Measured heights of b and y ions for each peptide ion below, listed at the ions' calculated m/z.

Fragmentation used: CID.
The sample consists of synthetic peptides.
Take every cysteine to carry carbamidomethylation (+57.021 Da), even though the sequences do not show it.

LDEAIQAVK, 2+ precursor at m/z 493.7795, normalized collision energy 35
147.1128 110 y1
229.1183 480 b2
246.1812 80 y2
315.2027 10 y6^2+
317.2183 200 y3
358.1609 180 b3
379.7240 40 y7^2+
429.1980 270 b4
437.2375 60 y8^2+
445.2769 430 y4
542.2820 160 b5
558.3610 480 y5
629.3981 430 y6
670.3406 100 b6
741.3777 80 b7
758.4407 999 y7
840.4462 300 b8
873.4677 200 y8

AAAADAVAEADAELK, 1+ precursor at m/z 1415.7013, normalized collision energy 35
400.1827 10 b5
460.2766 140 y4
471.2198 40 b6
570.2882 200 b7
575.3035 130 y5
641.3253 110 b8
646.3406 340 y6
770.3679 270 b9
775.3832 170 y7
841.4050 200 b10
846.4203 490 y8
945.4888 100 y9
956.4319 310 b11
1016.5259 999 y10
1027.4691 140 b12
1131.5529 130 y11
1156.5117 240 b13
1202.5900 140 y12
1269.5957 110 b14
1273.6271 210 y13
1344.6642 20 y14

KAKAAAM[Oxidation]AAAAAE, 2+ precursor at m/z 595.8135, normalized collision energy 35
200.1394 10 b2
219.0975 90 y2
290.1347 50 y3
328.2343 30 b3
361.1718 60 y4
380.2127 20 b8^2+
399.2714 40 b4
415.7313 100 b9^2+
432.2089 60 y5
451.2498 330 b10^2+
470.3085 70 b5
486.7684 759 b11^2+
496.2475 20 y11^2+
503.2460 70 y6
522.2869 999 b12^2+
531.7661 40 y12^2+
541.3456 110 b6
650.2814 20 y7
688.3810 80 b7
721.3185 20 y8
759.4182 90 b8
830.4553 130 b9
863.3928 20 y10
901.4924 210 b10
972.5295 130 b11
991.4877 30 y11
1043.5667 40 b12
1062.5248 50 y12